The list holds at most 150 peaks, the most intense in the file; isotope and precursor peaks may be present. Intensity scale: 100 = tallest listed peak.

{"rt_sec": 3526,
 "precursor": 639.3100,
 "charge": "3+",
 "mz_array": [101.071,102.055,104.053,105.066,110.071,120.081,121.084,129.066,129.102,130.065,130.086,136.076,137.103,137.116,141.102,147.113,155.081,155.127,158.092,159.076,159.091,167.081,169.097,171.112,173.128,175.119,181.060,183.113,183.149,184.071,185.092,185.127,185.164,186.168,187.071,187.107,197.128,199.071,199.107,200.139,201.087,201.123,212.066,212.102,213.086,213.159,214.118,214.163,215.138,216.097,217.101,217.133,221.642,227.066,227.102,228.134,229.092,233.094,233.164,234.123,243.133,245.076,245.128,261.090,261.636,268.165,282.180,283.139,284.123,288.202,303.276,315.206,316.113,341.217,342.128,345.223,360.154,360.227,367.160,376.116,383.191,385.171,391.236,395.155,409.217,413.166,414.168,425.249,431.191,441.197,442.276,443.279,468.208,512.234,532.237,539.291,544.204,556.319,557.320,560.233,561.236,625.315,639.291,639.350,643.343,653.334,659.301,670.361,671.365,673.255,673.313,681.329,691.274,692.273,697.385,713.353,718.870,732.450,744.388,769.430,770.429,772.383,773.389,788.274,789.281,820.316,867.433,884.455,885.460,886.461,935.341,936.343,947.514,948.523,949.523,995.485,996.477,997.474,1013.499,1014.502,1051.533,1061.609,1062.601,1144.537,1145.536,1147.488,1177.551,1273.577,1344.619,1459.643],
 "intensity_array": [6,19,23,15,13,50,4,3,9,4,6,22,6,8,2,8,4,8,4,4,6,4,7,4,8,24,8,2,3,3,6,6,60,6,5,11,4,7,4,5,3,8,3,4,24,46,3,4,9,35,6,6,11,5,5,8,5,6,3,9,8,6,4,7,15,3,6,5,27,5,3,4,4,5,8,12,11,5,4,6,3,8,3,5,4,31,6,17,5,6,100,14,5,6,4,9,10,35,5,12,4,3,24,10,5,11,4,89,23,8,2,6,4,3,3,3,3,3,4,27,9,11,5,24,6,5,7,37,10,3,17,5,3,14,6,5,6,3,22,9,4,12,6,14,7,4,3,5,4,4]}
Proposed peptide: VIFPDAEMEDVNNPGLR
P(correct): 99%
Chemical formula: C83H130N22O28S
Theoretical neutral mass: 1914.9146 Da
Species: Homo sapiens
Residues the ladder does not order: V1-I2
Annotation:
442.276 y4
670.361 y6
185.164 a2
120.081 imm F
213.159 b2
884.455 y8
556.319 y5
413.166 int PDAE
769.430 y7
284.123 int PDA
175.119 y1
213.086 int PD
104.053 imm M
671.365 y6 13C
1013.499 y9
102.055 imm E
425.249 y4-NH3
443.279 y4 13C
1144.537 y10
345.223 y3
772.383 b7
360.154 int FPD
221.642 y4++
653.334 y6-NH3
885.460 y8 13C
544.204 int PDAEM
1014.502 y9 13C
539.291 y5-NH3
770.429 y7 13C
261.090 int EM
867.433 y8-NH3
1145.536 y10 13C
186.168 a2 13C
233.094 int EM-CO
376.116 int MED
996.477 y9-NH3
217.133 int FP-CO
414.168 int PDAE 13C
245.076 int ED
185.092 int PD-CO
288.202 y2
229.092 int NN
557.320 y5 13C
360.227 b3
1273.577 y11
995.485 y9-H2O
643.343 b6
431.191 int FPDA
773.389 b7 13C
227.066 int ED-H2O
187.071 int DA
1344.619 y12
159.076 int DA-CO
171.112 int GL
212.102 int NP
1459.643 y13
121.084 imm F 13C
316.113 int DAE
214.163 b2 13C
155.081 int PG
1147.488 b10
245.128 int FP
744.388 a7
158.092 y1-NH3
886.461 y8 13C2
201.087 int AE
214.118 int VN
268.165 int PGL
997.474 y9-NH3 13C

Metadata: The analysed material came from Homo sapiens. Enzymatic digestion was performed using trypsin. Fragmentation = HCD.